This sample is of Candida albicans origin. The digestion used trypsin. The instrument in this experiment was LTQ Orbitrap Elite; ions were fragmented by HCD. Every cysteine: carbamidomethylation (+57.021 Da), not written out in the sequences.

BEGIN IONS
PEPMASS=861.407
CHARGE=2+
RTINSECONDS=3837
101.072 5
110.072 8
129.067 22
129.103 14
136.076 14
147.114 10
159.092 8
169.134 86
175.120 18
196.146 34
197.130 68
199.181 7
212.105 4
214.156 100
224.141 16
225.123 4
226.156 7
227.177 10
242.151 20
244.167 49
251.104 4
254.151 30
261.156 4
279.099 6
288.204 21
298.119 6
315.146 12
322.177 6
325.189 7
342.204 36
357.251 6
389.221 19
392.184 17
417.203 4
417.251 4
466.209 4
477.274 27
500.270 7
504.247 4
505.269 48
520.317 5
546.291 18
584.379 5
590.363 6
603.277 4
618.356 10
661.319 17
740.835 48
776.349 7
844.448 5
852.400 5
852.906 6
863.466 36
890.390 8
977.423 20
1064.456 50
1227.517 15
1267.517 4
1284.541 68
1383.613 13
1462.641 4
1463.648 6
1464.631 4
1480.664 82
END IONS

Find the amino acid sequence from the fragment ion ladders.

The neutral mass calculated from the precursor m/z 861.407 and charge 2+ is 1720.799 Da.

Reading the y ions from the C-terminus, with water plus a proton (19.018) as the start:
y1 175.120: +156.102 = R
y2 288.204: +113.084 = L/I
y3 417.251: +129.047 = E
y4 546.291: +129.040 = E
y5 661.319: +115.028 = D
y6 776.349: +115.030 = D
y7 890.390: +114.041 = N
y8 977.423: +87.033 = S
y9 1064.456: +87.033 = S
y10 1227.517: +163.061 = Y
y11 1284.541: +57.024 = G
y12 1383.613: +99.072 = V
y13 1480.664: +97.051 = P
End of the y ladder to MH+: 241.14 = perhaps L/I + Q (order unknown)

These steps get as far as (241.14 Da)PVGYSSNDDEELR, leaving the gaps open. Leu and Ile weigh the same, so both are written L.

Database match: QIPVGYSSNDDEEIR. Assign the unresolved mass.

241.14: QI, 241.143 by calculation
The peptide's calculated mass is 1720.790 Da.

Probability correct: 0.99
Peak assignments: 101.07 (a1), 136.08 (imm Y), 169.13 (PV-CO internal), 175.12 (y1), 197.13 (PV internal), 214.16 (a2), 224.14 (b2-H2O), 225.12 (b2-NH3), 242.15 (b2), 251.10 (YS internal), 254.15 (PVG internal), 288.20 (y2), 322.18 (b3-NH3), 417.25 (y3), 504.25 (PVGYS internal), 546.29 (y4), 661.32 (y5), 740.84 (y13++), 776.35 (y6), 852.40 (prec-H2O++), 852.91 (prec-H2O++ M+1), 890.39 (y7), 977.42 (y8), 1064.46 (y9), 1227.52 (y10), 1267.52 (y11-NH3), 1284.54 (y11), 1383.61 (y12), 1462.64 (y13-H2O), 1463.65 (y13-NH3), 1480.66 (y13)